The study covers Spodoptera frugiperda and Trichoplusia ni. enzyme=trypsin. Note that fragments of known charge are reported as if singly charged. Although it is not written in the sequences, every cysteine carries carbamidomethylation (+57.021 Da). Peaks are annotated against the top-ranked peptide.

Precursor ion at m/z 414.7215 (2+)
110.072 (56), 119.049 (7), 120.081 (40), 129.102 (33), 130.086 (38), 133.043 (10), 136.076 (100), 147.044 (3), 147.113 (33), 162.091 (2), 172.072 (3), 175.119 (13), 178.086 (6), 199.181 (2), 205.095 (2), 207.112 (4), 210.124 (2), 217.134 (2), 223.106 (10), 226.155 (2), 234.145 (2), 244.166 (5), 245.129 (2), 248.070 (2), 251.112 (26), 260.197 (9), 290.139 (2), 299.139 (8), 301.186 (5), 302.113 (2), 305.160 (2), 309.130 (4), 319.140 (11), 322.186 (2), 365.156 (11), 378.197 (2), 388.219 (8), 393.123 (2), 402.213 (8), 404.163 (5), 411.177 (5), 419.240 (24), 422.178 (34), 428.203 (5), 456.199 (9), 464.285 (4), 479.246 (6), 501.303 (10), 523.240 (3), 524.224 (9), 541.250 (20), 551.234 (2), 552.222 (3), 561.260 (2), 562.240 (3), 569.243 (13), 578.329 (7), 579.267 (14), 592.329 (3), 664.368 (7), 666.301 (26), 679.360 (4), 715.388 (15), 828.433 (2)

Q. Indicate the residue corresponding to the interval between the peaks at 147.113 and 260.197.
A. Observed difference: 113.084. Matching residue: leucine or isoleucine (L/I). Residue mass: 113.084.

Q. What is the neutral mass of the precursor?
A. Using (m/z − 1.00728) × 2, the mass is 827.428 Da.

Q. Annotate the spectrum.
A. y_1 +K at 147.113; y_2 +L at 260.197; y_4 +GF at 464.285; y_5 +N at 578.329; y_6 +H at 715.388; b_2 +(ac)-AH at 251.112; b_3 +N at 365.156; b_4 +G at 422.178; b_5 +F at 569.243; y_1-H2O at 129.102; y_1-NH3 at 130.086; b_4-H2O at 404.163; b_5-H2O at 551.234; b_5-NH3 at 552.222; a_5 at 541.250; precursor at 828.433; int. NG at 172.072; int. GF at 205.095; int. HNG at 309.130; int. NGF at 319.140; int. HNGF at 456.199; immonium H at 110.072; immonium F at 120.081

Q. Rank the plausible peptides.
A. (ac)-AHNGFLK
Estimated confidence: confident, 99%